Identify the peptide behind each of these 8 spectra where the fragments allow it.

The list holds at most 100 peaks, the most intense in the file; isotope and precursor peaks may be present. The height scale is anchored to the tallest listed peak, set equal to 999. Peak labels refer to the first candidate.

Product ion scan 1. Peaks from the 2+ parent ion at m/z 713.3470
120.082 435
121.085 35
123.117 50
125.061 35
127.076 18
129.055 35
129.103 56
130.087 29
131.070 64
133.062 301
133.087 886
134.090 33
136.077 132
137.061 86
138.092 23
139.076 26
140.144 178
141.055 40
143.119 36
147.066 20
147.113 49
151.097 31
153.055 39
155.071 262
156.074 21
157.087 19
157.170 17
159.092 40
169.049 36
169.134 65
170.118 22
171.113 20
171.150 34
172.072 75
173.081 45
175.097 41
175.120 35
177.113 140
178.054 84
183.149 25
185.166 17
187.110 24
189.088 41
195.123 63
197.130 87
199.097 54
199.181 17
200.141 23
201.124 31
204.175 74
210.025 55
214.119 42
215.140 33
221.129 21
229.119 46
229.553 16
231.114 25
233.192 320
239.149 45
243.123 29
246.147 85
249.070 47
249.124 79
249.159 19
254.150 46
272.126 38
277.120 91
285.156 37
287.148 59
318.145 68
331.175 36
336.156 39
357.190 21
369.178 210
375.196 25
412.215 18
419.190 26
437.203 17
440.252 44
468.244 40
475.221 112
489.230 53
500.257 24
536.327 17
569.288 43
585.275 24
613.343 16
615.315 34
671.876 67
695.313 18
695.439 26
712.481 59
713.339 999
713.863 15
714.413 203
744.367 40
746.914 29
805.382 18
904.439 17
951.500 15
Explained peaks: 133.062 is y1 +N | 246.147 is y2 +L | 375.196 is y3 +E | 189.088 is b2 +TS | 336.156 is b3 +F | 437.203 is b4 +T | 805.382 is b8 | 904.439 is b9 +V | 229.119 is y2-NH3 | 318.145 is b3-H2O | 419.190 is b4-H2O | 615.315 is b6-H2O | 120.082 is imm F | 121.085 is imm F 13C
ID: TSFTPVGDVFELN
Conf.: moderate, 80%
Lower-ranked matches: nothing close

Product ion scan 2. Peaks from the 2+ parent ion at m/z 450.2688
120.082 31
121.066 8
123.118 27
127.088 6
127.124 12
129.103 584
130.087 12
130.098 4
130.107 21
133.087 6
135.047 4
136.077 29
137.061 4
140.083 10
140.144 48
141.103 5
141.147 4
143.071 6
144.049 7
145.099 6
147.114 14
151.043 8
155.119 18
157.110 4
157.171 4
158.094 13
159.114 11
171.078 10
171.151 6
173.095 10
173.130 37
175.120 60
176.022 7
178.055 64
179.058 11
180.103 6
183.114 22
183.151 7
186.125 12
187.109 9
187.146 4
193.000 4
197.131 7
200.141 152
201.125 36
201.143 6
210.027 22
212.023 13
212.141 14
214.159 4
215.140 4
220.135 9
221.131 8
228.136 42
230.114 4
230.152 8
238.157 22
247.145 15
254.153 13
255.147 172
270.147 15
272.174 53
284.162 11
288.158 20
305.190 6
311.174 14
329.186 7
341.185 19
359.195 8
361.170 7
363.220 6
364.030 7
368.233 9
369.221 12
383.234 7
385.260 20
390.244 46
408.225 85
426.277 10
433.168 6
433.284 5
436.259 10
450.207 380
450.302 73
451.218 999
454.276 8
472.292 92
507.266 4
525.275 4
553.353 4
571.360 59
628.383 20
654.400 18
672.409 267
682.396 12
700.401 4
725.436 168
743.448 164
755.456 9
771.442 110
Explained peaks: 147.114 is y1 +K | 571.360 is y5 | 700.401 is y6 +E | 771.442 is y7 +A | 200.141 is b2 +KA | 329.186 is b3 +E | 129.103 is y1-H2O | 130.087 is y1-NH3 | 682.396 is y6-H2O | 183.114 is b2-NH3 | 311.174 is b3-H2O | 130.107 is y1-H2O 13C | 201.143 is b2 13C
ID: KAEAK(cam)APK
Conf.: very low, 15%
Lower-ranked matches: KAEAKAPK(cam), very low, 5%
The fragments leave the site open.

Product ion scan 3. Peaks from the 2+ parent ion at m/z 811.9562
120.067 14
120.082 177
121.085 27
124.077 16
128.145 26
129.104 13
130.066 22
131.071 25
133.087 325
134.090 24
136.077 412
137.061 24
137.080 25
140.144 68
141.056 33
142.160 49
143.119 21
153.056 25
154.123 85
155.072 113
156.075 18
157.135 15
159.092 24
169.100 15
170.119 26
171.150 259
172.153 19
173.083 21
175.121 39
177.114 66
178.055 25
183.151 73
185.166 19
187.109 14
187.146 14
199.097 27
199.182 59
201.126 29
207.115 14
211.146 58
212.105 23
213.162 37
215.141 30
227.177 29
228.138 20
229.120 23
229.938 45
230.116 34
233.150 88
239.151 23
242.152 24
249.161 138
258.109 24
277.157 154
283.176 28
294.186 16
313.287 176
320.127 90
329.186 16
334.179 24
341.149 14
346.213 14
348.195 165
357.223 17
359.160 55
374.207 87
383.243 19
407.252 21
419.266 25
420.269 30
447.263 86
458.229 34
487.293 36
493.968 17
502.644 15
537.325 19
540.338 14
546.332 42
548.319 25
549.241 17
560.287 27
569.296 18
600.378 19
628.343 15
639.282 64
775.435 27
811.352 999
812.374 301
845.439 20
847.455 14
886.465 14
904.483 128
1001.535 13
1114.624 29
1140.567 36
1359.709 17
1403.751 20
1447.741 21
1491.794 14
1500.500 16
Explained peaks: 120.067 is y1 +T | 233.150 is y2 +I | 277.157 is b2 +LY | 348.195 is b3 +A | 447.263 is b4 +V | 546.332 is b5 +V | 775.435 is b7 +TQ | 904.483 is b8 +E | 1001.535 is b9 +P | 1114.624 is b10 +I | 215.141 is y2-H2O | 886.465 is b8-H2O | 249.161 is a2 | 419.266 is a4 | 329.186 is internal-VTQ | 334.179 is internal-YAV | 341.149 is internal-TQE-H2O | 359.160 is internal-TQE | 374.207 is internal-PIY | 458.229 is internal-VTQE | 487.293 is internal-PIYI | 600.378 is internal-PIYII | 136.077 is imm Y | 137.080 is imm Y 13C
ID: LYAVVTQEPIYIIT
Conf.: very high, 99%
Lower-ranked matches: nothing close
Precursor mass error: +0.7 ppm
Backbone bonds with an ion: 10 of 13
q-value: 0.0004
From protein: Tyrosine-protein kinase Lck (LCK, P06239)
Taxon: Homo sapiens

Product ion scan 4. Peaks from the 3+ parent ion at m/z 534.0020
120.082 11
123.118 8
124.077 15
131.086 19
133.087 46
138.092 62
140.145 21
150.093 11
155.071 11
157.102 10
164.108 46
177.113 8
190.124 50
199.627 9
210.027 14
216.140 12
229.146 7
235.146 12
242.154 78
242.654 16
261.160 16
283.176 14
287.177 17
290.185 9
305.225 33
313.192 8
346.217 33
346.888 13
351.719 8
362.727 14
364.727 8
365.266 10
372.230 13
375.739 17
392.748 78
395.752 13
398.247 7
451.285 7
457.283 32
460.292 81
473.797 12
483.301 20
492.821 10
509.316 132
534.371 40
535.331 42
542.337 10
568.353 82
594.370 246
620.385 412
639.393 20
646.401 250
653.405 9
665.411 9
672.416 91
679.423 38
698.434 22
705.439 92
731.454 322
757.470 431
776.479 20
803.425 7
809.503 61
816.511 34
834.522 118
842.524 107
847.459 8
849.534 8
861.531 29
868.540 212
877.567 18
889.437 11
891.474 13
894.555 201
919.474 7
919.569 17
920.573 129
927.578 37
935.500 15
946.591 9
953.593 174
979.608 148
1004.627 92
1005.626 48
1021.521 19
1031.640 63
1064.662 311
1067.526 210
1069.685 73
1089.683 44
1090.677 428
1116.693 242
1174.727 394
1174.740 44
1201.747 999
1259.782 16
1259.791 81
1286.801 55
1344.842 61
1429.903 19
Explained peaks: none
ID: no peptide assigned

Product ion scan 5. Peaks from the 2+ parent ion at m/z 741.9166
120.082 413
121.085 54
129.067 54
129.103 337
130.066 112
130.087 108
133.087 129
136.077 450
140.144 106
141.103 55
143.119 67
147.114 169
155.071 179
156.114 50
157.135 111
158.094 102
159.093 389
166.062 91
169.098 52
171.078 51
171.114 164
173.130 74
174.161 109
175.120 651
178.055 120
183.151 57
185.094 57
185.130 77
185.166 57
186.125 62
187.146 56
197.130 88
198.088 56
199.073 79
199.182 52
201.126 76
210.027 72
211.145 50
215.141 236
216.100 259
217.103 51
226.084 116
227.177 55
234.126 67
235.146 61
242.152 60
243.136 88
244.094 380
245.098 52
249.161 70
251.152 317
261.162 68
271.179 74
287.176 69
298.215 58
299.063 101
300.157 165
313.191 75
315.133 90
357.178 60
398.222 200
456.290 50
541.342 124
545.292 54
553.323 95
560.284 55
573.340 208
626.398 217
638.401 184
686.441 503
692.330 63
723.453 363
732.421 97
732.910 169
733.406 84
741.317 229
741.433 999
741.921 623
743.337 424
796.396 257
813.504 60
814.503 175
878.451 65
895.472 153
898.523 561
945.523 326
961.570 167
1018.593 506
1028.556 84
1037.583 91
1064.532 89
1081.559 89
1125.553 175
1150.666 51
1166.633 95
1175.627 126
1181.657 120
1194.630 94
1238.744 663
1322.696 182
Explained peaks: 175.120 is y1 +R | 686.441 is y5 | 898.523 is y7 +PD | 1238.744 is y10 +ALR | 244.094 is b2 +QD | 315.133 is b3 +A | 796.396 is b7 | 895.472 is b8 +V | 1081.559 is b9 +W | 1194.630 is b10 +L | 158.094 is y1-NH3 | 271.179 is y2-NH3 | 226.084 is b2-H2O | 878.451 is b8-NH3 | 1064.532 is b9-NH3 | 216.100 is a2 | 732.421 is parent-H2O^2 | 732.910 is parent-NH3^2 | 300.157 is internal-DAL | 159.093 is imm W | 217.103 is a2 13C | 245.098 is b2 13C | 733.406 is parent-NH3^2 13C
ID: QDALRPDVWLLR with an M+1 precursor
Conf.: very high, 99%
Lower-ranked matches: nothing close
Backbone bonds with an ion: 8 of 11
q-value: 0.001
From protein: Spermatogenesis-associated protein 2 (SPATA2, Q9UM82)
Taxon: Homo sapiens

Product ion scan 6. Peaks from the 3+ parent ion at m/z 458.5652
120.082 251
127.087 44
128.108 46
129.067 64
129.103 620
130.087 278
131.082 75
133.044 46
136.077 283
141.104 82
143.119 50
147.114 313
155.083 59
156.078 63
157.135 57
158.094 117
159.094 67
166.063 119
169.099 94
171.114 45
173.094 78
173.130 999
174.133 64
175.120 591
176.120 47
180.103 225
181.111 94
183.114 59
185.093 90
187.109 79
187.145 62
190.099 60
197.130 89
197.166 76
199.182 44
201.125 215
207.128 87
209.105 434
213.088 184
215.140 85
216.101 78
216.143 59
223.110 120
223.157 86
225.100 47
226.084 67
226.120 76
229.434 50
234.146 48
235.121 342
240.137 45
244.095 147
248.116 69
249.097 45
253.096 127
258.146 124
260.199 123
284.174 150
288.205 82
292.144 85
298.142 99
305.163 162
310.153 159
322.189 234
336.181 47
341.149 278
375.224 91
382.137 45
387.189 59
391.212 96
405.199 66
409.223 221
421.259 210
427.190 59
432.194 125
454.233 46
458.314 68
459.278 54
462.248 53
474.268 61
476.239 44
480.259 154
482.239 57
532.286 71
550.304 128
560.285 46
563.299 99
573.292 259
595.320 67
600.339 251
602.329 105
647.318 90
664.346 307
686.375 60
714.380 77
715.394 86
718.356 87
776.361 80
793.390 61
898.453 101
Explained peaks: 175.120 is y1 +R | 322.189 is y2 +F | 421.259 is y3 +V | 550.304 is y4 +E | 664.346 is y5 +N | 793.390 is y6 +E | 209.105 is b2 +HA | 310.153 is b3 +T | 409.223 is b4 +V | 480.259 is b5 +A | 158.094 is y1-NH3 | 305.163 is y2-NH3 | 532.286 is y4-H2O | 647.318 is y5-NH3 | 776.361 is y6-NH3 | 292.144 is b3-H2O | 391.212 is b4-H2O | 462.248 is b5-H2O | 563.299 is b6-H2O | 181.111 is a2 | 120.082 is imm F
ID: HATVATENEVFR
Conf.: very high, 99%
Lower-ranked matches: nothing close
Precursor mass error: +0.2 ppm
Backbone bonds with an ion: 10 of 11
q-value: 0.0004
From protein: Gamma-interferon-inducible protein 16 (IFI16, Q16666)
Taxon: Homo sapiens

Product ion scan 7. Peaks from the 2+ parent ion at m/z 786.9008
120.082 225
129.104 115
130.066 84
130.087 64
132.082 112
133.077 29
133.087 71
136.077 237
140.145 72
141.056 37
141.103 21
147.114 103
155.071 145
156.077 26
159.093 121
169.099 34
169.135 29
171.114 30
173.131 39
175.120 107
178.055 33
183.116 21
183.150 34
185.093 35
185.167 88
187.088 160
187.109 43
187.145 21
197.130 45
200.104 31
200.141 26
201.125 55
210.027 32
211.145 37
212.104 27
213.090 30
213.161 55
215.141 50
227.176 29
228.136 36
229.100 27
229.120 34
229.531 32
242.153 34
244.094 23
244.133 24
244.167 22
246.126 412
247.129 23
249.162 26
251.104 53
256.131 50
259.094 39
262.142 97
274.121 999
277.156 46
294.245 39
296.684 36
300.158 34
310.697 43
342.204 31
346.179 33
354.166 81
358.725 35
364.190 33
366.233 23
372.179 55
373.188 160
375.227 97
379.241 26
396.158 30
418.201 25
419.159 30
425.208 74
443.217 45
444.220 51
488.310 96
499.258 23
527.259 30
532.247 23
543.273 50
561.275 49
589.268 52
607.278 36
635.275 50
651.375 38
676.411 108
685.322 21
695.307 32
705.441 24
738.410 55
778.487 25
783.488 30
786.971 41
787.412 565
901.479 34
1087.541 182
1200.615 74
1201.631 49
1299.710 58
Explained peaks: 147.114 is y1 +K | 262.142 is y2 +D | 375.227 is y3 +L | 488.310 is y4 +L | 651.375 is y5 +Y | 738.410 is y6 +S | 901.479 is y7 +Y | 1087.541 is y9 +GE | 1200.615 is y10 +L | 274.121 is b2 +SW | 373.188 is b3 +V | 129.104 is y1-H2O | 130.087 is y1-NH3 | 244.133 is y2-H2O | 246.126 is a2 | 171.114 is internal-LG | 185.167 is internal-VL-CO | 201.125 is internal-LD-CO | 213.161 is internal-VL | 227.176 is internal-LL | 229.120 is internal-LD | 249.162 is internal-YL-CO | 251.104 is internal-YS | 277.156 is internal-YL | 300.158 is internal-LGE | 342.204 is internal-LLD | 346.179 is internal-SYL-H2O | 364.190 is internal-SYL | 136.077 is imm Y | 159.093 is imm W | 247.129 is a2 13C
ID: SWVLGEYSYLLDK
Conf.: very high, 99%
Lower-ranked matches: nothing close
Precursor mass error: -0.1 ppm
Backbone bonds with an ion: 10 of 12
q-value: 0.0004
From protein: AP-4 complex subunit epsilon-1 (AP4E1, Q9UPM8)
Taxon: Homo sapiens

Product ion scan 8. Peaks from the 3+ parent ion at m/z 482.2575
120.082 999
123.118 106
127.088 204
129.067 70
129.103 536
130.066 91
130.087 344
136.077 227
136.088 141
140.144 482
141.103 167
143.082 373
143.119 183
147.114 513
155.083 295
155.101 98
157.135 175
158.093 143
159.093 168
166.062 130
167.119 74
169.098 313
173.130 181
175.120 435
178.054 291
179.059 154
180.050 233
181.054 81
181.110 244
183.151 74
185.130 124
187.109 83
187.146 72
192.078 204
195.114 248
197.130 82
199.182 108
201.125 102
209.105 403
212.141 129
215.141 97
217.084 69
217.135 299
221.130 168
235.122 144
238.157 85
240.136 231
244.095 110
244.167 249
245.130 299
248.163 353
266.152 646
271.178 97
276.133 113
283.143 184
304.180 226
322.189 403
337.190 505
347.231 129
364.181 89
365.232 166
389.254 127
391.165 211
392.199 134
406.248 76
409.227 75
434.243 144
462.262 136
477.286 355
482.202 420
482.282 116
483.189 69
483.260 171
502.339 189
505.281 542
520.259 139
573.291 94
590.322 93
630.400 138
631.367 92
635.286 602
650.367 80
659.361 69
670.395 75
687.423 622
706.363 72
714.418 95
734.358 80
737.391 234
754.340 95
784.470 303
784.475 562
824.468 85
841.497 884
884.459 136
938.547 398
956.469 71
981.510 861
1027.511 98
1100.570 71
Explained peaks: 147.114 is y1 +K | 248.163 is y2 +T | 347.231 is y3 +V | 462.262 is y4 +D | 590.322 is y5 +Q | 737.391 is y6 +F | 884.459 is y7 +F | 981.510 is y8 +P | 143.082 is b2 +AA | 129.103 is y1-H2O | 130.087 is y1-NH3 | 573.291 is y5-NH3 | 1100.570 is y9-H2O | 238.157 is b3-H2O | 322.189 is internal-LAH | 391.165 is internal-FQD | 392.199 is internal-PFF | 520.259 is internal-PFFQ | 635.286 is internal-PFFQD | 734.358 is internal-PFFQDV | 120.082 is imm F
ID: AALAHPFFQDVTK
Conf.: very high, 99%
Lower-ranked matches: nothing close
Precursor mass error: -0.3 ppm
Backbone bonds with an ion: 9 of 12
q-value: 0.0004
From protein: Cyclin-dependent kinase 2 (CDK2, P24941)
Taxon: Homo sapiens

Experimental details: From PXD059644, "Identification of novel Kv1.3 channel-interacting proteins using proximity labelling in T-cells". The biological material was derived from Homo sapiens. The digestion used trypsin. The instrument in this experiment was Q Exactive. Peaks come from MaxQuant's processed lists, in which most multiply charged fragments are given as 1+.